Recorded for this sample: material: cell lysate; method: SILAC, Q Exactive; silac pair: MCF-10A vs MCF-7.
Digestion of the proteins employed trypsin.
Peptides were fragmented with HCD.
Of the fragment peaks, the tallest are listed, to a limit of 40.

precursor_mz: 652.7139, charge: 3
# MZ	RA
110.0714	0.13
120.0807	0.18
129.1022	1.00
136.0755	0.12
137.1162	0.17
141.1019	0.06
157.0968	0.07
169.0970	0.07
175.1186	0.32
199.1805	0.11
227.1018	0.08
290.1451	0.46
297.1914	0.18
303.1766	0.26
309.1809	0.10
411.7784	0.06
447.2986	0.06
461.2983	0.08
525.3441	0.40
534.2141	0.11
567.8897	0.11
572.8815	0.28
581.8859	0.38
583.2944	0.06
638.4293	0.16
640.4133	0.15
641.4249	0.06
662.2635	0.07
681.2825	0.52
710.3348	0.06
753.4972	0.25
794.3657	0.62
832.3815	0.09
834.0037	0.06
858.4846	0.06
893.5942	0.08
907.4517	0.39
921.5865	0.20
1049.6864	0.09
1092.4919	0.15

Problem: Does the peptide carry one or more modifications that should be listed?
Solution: No reportable modification.

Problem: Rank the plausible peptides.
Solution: IIRKEIPAKIIFEDDR, probability 0.99

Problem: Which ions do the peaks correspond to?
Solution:
120.0807	immonium F
141.1019	int(PA-CO)
169.0970	int(PA)
175.1186	y(1)
199.1805	a(2)
290.1451	y(2)
297.1914	int(PAK)
461.2983	b(8) 2+
525.3441	b(9) 2+
534.2141	y(4)
572.8815	b(10)-H2O 2+
581.8859	b(10) 2+
638.4293	b(11) 2+
640.4133	b(5)
681.2825	y(5)
753.4972	b(6)
794.3657	y(6)
834.0037	b(14) 2+
893.5942	a(8)
907.4517	y(7)
921.5865	b(8)
1049.6864	b(9)

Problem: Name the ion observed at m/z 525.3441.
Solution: The annotation at m/z 525.3441 is b(9) 2+, which stands for the first 9 residues (IIRKEIPAK), charge 2+.

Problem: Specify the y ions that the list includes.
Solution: y1, y2, y4, y5, y6 and y7.

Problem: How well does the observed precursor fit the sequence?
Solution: Calculation gives m/z 652.7141, hence an error of -0.3 ppm.

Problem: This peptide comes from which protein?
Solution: Adenosine 5'-monophosphoramidase HINT1 (HINT1, P49773), residues 22 to 37.